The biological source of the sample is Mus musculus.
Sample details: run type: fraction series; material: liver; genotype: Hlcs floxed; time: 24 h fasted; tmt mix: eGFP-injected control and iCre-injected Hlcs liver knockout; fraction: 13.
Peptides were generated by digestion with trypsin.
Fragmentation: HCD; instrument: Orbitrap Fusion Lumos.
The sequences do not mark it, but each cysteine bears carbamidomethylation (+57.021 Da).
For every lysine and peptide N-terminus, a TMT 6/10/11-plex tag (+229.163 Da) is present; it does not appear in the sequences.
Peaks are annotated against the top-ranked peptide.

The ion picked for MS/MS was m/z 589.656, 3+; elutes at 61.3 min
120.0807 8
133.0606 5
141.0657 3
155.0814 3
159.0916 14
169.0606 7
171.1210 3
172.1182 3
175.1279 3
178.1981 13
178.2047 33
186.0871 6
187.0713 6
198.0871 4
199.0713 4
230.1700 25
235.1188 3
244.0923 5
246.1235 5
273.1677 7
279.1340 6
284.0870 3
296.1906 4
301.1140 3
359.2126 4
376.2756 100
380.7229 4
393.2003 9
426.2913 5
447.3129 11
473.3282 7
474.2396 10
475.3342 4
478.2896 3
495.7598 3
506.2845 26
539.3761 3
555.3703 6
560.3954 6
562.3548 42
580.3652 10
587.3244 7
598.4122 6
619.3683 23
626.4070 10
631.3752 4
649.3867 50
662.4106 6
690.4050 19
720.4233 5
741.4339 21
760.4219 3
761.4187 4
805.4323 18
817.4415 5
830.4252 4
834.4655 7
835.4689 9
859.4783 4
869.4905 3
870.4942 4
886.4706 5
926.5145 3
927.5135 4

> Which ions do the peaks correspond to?
159.0916 -> W immonium; 186.0871 -> QG internal; 187.0713 -> AD internal; 230.1700 -> cleaved tag; 244.0923 -> DQ internal; 273.1677 -> y_2-NH3^2; 301.1140 -> DQG internal; 376.2756 -> y_1; 393.2003 -> b_1; 478.2896 -> a_2; 506.2845 -> b_2; 562.3548 -> y_2; 619.3683 -> b_3; 631.3752 -> y_3-H2O; 649.3867 -> y_3; 662.4106 -> a_4; 690.4050 -> b_4; 760.4219 -> y_4-NH3; 805.4323 -> b_5; 817.4415 -> y_5-NH3; 834.4655 -> y_5

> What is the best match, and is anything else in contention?
M[Dioxidation]LLADQGQSWK
Estimated probability: 90%
Not ruled out: none